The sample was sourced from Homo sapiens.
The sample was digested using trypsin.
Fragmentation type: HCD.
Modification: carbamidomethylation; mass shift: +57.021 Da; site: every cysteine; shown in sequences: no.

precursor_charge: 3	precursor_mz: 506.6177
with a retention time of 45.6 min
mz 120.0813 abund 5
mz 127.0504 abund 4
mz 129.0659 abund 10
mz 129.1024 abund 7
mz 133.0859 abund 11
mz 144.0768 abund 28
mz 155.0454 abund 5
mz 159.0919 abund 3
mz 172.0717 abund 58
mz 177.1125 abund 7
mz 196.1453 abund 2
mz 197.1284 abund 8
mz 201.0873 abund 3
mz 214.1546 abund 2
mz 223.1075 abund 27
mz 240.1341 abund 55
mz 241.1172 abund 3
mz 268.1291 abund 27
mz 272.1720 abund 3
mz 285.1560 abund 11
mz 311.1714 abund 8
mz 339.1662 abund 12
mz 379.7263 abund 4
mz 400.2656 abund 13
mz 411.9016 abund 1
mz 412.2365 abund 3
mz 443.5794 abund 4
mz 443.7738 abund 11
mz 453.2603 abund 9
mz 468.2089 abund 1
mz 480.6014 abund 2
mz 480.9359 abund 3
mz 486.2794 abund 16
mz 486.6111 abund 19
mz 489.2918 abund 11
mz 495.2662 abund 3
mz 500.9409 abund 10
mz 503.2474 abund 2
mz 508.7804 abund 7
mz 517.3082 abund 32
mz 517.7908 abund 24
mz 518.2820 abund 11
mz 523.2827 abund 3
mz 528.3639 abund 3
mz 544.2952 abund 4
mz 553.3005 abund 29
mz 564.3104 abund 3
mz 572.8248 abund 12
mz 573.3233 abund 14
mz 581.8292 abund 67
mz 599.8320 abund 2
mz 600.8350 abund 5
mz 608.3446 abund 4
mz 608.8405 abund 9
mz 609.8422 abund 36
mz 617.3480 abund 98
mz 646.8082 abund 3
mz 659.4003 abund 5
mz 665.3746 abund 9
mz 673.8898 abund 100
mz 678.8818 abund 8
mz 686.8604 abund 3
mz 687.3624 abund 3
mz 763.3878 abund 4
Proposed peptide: (+43.01)-QLAEFARMKPRK (99%)
Calculated monoisotopic mass: 1516.8297 Da
Source protein: Transcriptional repressor protein YY1 (YY1, P25490)
Protein positions: 275-286
Species: Homo sapiens
Observed mass: 1516.831 Da
Residues the ladder does not order: A6-R7, P10-K12
Annotation: 673.8898 (y11++), 617.3480 (y10++), 581.8292 (y9++), 172.0717 (b1+), 517.3082 (y8++), 144.0768 (a1+), 268.1291 (b2-NH3+), 573.3233 (y9-H2O++ isotope), 400.2656 (y3+), 339.1662 (b3-NH3+), 572.8248 (y9-H2O++), 285.1560 (b2+), 443.7738 (y7++), 500.9409 (prec-NH3+++), 608.8405 (y10-NH3++), 665.3746 (y11-NH3++), 129.1024 (y1-H2O+), 659.4003 (y5+), 120.0813 (F immonium), 608.3446 (y10-H2O++), 201.0873 (int. AE), 528.3639 (y4+), 411.9016 (y10+++), 468.2089 (b4-NH3+)